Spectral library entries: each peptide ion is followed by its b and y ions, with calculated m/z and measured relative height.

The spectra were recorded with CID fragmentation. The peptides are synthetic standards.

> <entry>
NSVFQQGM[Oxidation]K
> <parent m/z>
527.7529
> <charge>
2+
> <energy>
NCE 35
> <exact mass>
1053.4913
  202.082/120 b2
  294.148/20 y2
  301.151/390 b3
  351.170/100 y3
  377.681/60 y6 2+
  427.215/150 y7 2+
  448.219/70 b4
  470.731/80 y8 2+
  479.228/160 y4
  576.278/30 b5
  607.287/230 y5
  704.336/30 b6
  754.355/999 y6
  761.358/10 b7
  853.424/250 y7
  908.393/40 b8

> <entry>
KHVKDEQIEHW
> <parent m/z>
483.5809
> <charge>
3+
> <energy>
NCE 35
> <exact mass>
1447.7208
  205.097/20 y1
  342.156/20 y2
  365.230/10 b3
  471.199/20 y3
  542.757/20 y8 2+
  584.283/20 y4
  592.291/70 y9 2+
  608.352/20 b5
  622.823/100 b10 2+
  660.820/999 y10 2+
  1084.506/20 y8

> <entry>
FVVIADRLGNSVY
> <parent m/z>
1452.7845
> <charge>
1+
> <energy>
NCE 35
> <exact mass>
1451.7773
  645.361/70 b6
  801.462/100 b7
  808.431/999 y7
  914.546/20 b8
  923.458/30 y8
  971.567/30 b9
  994.495/30 y9
  1085.610/80 b10
  1107.579/30 y10
  1172.642/120 b11
  1206.648/30 y11
  1271.711/170 b12
  1305.716/10 y12

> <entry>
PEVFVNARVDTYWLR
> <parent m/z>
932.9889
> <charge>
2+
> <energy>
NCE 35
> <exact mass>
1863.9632
  326.171/30 b3
  457.248/30 b8 2+
  473.239/30 b4
  474.282/20 y3
  572.308/20 b5
  590.317/10 y9 2+
  637.346/60 y4
  647.339/20 y10 2+
  686.351/20 b6
  696.351/30 b12 2+
  738.393/999 y5
  757.388/20 b7
  770.407/30 y12 2+
  789.391/20 b13 2+
  819.941/500 y13 2+
  845.933/50 b14 2+
  853.420/80 y6
  884.462/40 y14 2+
  913.489/60 b8
  952.489/80 y7
  1012.557/30 b9
  1127.584/999 b10
  1179.627/10 y9
  1228.632/30 b11
  1293.670/10 y10
  1391.695/80 b12
  1392.738/30 y11
  1577.775/50 b13
  1690.859/100 b14

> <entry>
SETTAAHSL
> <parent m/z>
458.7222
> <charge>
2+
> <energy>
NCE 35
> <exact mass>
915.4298
  132.102/20 y1
  217.082/470 b2
  219.134/100 y2
  300.161/20 y6 2+
  318.130/100 b3
  350.685/60 y7 2+
  356.193/80 y3
  393.175/200 b8 2+
  415.206/50 y8 2+
  419.177/200 b4
  427.230/260 y4
  490.214/100 b5
  498.267/150 y5
  561.251/40 b6
  599.315/210 y6
  698.310/70 b7
  700.362/999 y7
  785.342/30 b8

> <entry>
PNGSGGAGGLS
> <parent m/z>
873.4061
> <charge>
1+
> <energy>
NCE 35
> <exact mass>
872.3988
  356.156/57 b4
  413.178/86 b5
  461.235/57 y6
  518.257/171 y7
  541.237/114 b7
  598.258/86 b8
  605.289/86 y8
  655.279/143 b9
  662.310/57 y9
  768.363/999 b10

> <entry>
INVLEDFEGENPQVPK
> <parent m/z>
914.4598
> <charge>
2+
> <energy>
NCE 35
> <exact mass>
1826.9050
  327.203/40 b3
  343.234/70 y3
  440.287/20 b4
  471.293/20 y4
  568.345/440 y5
  569.329/140 b5
  682.388/270 y6
  684.356/60 b6
  751.362/20 y13 2+
  800.896/60 y14 2+
  811.431/70 y7
  831.425/80 b7
  857.918/20 y15 2+
  868.452/380 y8
  960.467/160 b8
  997.495/180 y9
  1017.489/50 b9
  1144.563/100 y10
  1146.531/180 b10
  1259.590/180 y11
  1260.574/420 b11
  1357.627/30 b12
  1388.633/120 y12
  1485.686/90 b13
  1501.717/50 y13
  1584.754/999 b14

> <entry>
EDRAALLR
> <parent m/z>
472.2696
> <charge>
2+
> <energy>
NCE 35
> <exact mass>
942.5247
  175.119/150 y1
  272.184/70 y5 2+
  288.203/60 y2
  350.235/989 y6 2+
  385.214/30 b7 2+
  401.287/140 y3
  407.748/999 y7 2+
  543.252/180 b5
  656.336/80 b6
  769.420/210 b7
  814.489/20 y7

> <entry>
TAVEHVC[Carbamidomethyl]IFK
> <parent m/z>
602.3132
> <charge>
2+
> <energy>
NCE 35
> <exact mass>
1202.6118
  173.092/30 b2
  272.160/70 b3
  294.181/110 y2
  401.203/50 b4
  402.215/200 y6 2+
  407.265/50 y3
  466.737/110 y7 2+
  516.271/999 y8 2+
  529.260/10 b9 2+
  538.262/130 b5
  551.789/150 y9 2+
  567.296/280 y4
  637.330/160 b6
  666.364/280 y5
  797.361/90 b7
  803.423/549 y6
  910.445/200 b8
  932.466/490 y7
  1031.534/190 y8
  1057.514/180 b9

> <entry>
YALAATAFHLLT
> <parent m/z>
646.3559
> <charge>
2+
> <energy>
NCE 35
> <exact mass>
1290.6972
  233.150/29 y2
  235.108/87 b2
  346.234/14 y3
  348.192/101 b3
  419.229/116 b4
  473.743/87 b9 2+
  483.293/87 y4
  490.266/145 b5
  529.306/72 y10 2+
  530.285/739 b10 2+
  564.824/58 y11 2+
  586.827/999 b11 2+
  591.314/72 b6
  630.361/203 y5
  662.351/72 b7
  701.398/159 y6
  802.446/290 y7
  809.419/58 b8
  873.483/275 y8
  944.520/188 y9
  946.478/145 b9
  1057.604/116 y10
  1059.562/724 b10
  1172.646/217 b11

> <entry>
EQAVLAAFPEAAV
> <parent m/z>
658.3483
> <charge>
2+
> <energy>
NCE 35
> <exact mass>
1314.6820
  329.146/11 b3
  428.214/69 b4
  486.256/987 y5
  541.298/230 b5
  612.335/276 b6
  633.324/850 y6
  683.372/700 b7
  704.361/218 y7
  775.398/195 y8
  830.441/999 b8
  888.483/138 y9
  987.551/23 y10
  1056.536/34 b10
  1127.573/92 b11
  1198.610/46 b12